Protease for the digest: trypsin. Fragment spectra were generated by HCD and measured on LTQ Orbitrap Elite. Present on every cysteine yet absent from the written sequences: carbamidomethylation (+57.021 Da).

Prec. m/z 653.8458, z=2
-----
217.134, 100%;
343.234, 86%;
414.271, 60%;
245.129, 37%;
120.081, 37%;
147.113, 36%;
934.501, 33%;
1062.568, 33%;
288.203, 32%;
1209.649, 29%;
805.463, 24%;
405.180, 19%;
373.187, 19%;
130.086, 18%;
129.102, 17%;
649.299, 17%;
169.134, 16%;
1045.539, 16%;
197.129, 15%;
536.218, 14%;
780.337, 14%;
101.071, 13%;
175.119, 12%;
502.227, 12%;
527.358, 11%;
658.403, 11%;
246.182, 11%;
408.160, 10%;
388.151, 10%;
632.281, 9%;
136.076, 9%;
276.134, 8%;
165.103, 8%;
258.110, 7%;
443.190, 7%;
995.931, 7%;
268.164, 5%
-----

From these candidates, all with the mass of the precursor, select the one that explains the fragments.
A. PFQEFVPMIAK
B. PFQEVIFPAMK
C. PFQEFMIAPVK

Answer: C
Ion matches (b and y): 10 for A, 8 for B and 15 for C.

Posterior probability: 99%
Fragment annotation:
| m/z | ion |
|---|---|
| 217.134 | a2 |
| 343.234 | y3 |
| 414.271 | y4 |
| 245.129 | b2 |
| 120.081 | immonium F |
| 147.113 | y1 |
| 934.501 | y8 |
| 1062.568 | y9 |
| 1209.649 | y10 |
| 805.463 | y7 |
| 405.180 | int(FQE) |
| 373.187 | b3 |
| 130.086 | y1-17 |
| 129.102 | y1-18 |
| 649.299 | b5 |
| 169.134 | int(PV-28) |
| 1045.539 | y9-17 |
| 197.129 | int(PV) |
| 536.218 | int(QEFM) |
| 780.337 | b6 |
| 101.071 | immonium Q |
| 502.227 | b4 |
| 527.358 | y5 |
| 658.403 | y6 |
| 246.182 | y2 |
| 408.160 | int(EFM) |
| 632.281 | b5-17 |
| 276.134 | int(FQ) |
| 258.110 | int(QE) |
| 268.164 | int(APV) |